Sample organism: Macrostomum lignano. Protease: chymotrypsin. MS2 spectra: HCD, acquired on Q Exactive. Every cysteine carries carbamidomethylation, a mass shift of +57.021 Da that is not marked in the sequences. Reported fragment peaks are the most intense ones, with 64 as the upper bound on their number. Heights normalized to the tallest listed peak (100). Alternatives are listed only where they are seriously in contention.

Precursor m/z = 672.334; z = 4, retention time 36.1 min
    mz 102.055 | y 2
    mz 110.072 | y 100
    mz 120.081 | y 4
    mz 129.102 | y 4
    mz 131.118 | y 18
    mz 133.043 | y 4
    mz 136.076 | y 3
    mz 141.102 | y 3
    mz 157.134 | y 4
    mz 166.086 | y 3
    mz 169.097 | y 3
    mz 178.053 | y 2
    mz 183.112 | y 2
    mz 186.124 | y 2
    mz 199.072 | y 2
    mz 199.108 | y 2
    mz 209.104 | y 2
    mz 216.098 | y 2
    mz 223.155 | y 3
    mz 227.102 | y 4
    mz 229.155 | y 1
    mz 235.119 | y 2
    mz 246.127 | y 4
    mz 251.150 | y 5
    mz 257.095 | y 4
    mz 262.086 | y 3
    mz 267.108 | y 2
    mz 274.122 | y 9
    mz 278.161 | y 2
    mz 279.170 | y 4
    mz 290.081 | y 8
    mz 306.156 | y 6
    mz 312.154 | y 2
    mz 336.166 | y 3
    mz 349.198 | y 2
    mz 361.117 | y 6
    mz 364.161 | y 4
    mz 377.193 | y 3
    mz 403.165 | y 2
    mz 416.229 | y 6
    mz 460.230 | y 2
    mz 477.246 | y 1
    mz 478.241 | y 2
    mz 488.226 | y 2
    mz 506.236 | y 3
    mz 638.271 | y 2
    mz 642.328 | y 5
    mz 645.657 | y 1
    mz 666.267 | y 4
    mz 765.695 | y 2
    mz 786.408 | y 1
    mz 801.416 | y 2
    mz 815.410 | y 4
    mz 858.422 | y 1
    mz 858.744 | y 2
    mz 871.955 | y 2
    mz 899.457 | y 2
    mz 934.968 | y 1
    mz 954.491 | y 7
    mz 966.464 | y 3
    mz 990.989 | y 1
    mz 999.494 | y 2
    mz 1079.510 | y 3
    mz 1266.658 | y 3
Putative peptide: ICEAPAHPAAQRPQFQIEPEHLF (prob. 90%)
Chemical formula: C121H180N34O34S
Calculated monoisotopic mass: 2685.3122 Da
From protein: Ig-like domain-containing protein (A0A1I8I158)
Location: 163-185
Taxon: Macrostomum lignano
Precursor neutral mass: 2685.307 Da
Fragment matches: y1 166.09, y2 279.17, y3 416.23, y5 642.33, y16++ 954.49, y22+++ 858.42, b2 274.12, b3 403.17, a2 246.13, internal-AP-CO 141.10, internal-AP 169.10, internal-EP-CO 199.11, internal-AH 209.10, internal-HL-CO 223.16, internal-EP 227.10, internal-HP 235.12, internal-HL 251.15, internal-CE-CO 262.09, internal-EH 267.11, internal-CE 290.08, internal-PAH 306.16, internal-CEA 361.12, internal-PEH 364.16, internal-APAH 377.19, internal-PEHL 477.25, E immonium 102.06, H immonium 110.07, F immonium 120.08, C(cam) immonium 133.04